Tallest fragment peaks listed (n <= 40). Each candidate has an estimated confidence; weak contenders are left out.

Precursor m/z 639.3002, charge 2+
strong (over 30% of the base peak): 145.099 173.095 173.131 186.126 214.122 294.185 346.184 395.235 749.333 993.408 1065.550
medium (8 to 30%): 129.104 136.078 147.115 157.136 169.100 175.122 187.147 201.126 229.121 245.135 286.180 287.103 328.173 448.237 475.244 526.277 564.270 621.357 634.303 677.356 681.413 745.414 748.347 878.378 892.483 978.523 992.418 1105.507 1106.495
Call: TALDENGEWSR
Chance of being right: 99%
Modified residues: none | Molecular formula: C53H80N16O21 | Error: +13.7 ppm | Bonds covered: 6 of 10 | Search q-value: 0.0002 | Source protein: Glycine--tRNA ligase beta subunit (glyS, A0A1D2LCX4) | Organism: Brochothrix thermosphacta | Precursor neutral mass: 1276.586 Da | Residues whose order the peaks leave open: T1-A2, D4-E5, G7-E8, W9-S10
Annotation: 145.10 is a(2); 173.10 is b(2); 175.12 is y(1); 286.18 is b(3); 448.24 is y(3); 634.30 is y(5); 748.35 is y(6); 992.42 is y(8); 1105.51 is y(9)

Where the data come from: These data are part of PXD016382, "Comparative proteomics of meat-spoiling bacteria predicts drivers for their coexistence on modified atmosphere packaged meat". The sample: material: bacterial cells; medium: meat simulation medium; time: exponential growth phase. Enzyme: trypsin. Note that the data were acquired on Q Exactive HF-X with HCD fragmentation.